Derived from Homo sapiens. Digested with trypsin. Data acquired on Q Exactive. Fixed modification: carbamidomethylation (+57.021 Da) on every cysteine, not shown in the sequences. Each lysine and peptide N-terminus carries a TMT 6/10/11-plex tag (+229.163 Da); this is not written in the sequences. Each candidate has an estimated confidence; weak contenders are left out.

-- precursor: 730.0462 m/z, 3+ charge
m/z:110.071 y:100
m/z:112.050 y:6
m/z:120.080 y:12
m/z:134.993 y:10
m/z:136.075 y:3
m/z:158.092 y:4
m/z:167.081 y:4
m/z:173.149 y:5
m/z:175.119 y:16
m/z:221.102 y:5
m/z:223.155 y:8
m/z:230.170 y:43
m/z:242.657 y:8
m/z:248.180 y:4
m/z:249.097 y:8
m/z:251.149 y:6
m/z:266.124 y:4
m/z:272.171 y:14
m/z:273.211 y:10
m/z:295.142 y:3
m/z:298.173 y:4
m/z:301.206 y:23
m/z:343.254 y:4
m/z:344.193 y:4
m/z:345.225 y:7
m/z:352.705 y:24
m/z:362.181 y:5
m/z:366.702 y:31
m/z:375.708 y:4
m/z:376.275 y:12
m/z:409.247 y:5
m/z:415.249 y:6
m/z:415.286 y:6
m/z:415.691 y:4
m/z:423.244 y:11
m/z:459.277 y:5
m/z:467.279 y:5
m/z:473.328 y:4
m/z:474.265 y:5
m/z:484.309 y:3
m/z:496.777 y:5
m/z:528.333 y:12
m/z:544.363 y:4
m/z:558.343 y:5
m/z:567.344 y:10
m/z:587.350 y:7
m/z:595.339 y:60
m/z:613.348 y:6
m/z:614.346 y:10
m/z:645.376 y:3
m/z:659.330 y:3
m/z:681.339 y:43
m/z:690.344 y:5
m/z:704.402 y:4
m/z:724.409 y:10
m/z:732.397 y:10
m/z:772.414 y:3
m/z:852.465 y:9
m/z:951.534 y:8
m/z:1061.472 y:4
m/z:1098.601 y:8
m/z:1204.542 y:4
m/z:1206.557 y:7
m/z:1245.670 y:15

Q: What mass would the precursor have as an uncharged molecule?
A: Using (m/z − 1.00728) × 3, the mass is 2187.117 Da.

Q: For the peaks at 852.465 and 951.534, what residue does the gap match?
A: The step is 99.069; valine (V) has residue mass 99.068 and matches it.

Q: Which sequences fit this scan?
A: APS[Phospho]QHIFFVQHIEAVR
How sure: 99%

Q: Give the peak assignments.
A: imm(H) = 110.07 | imm(F) = 120.08 | y(1)-NH3 = 158.09 | y(1) = 175.12 | internal HI-CO = 223.16 | tag ion = 230.17 | internal HI = 251.15 | internal QH = 266.12 | a(1) = 273.21 | internal FF = 295.14 | b(1) = 301.21 | y(3) = 345.23 | b(5)-H3PO4++ = 366.70 | b(5)++ = 415.69 | b(6)-H3PO4++ = 423.24 | b(3)-H3PO4 = 467.28 | y(4) = 474.27 | b(7)-H3PO4++ = 496.78 | y(5) = 587.35 | b(4)-H3PO4 = 595.34 | y(6) = 724.41 | b(5)-H3PO4 = 732.40 | y(7) = 852.47 | y(8) = 951.53 | y(9) = 1098.60 | y(10) = 1245.67